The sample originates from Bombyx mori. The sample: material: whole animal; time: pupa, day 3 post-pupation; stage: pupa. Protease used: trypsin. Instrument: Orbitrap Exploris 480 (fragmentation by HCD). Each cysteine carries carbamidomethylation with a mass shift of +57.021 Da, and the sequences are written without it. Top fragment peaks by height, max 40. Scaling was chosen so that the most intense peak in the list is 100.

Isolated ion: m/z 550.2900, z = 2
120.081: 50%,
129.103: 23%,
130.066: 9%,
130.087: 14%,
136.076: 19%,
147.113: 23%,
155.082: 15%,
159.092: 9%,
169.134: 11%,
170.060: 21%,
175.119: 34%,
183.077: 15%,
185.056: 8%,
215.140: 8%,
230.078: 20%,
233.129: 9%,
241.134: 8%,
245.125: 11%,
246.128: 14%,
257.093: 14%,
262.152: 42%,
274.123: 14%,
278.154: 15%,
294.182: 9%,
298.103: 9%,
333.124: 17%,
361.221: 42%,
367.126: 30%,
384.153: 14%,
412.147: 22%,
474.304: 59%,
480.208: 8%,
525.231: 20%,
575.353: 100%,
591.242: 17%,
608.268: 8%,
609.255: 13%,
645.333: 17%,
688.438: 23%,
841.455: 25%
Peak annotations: 175.119 -> y1 +R, 262.152 -> y2 +S, 361.221 -> y3 +V, 474.304 -> y4 +L, 575.353 -> y5 +T, 688.438 -> y6 +L, 183.077 -> b2 +(-17.03)-QA, 298.103 -> b3 +D, 412.147 -> b4 +N, 525.231 -> b5 +L, 245.125 -> y2-17, 608.268 -> b6-18, 609.255 -> b6-17, 155.082 -> a2, 384.153 -> a4, 215.140 -> int(LT), 230.078 -> int(DN)
Plausible peptides:
1. (-17.03)-QADNLTLVSR, 0.99
Modifications: cyclisation to pyroglutamate on the N-terminus
Precursor error: -1.4 ppm
Bonds covered: 8 of 9
Protein: Ornithine aminotransferase (101738901, A0A8R2ASW3)
Location: 72-81
Protein's organism: Bombyx mori
Measured neutral mass: 1098.565 Da
Residues the ladder does not order: Q1-A2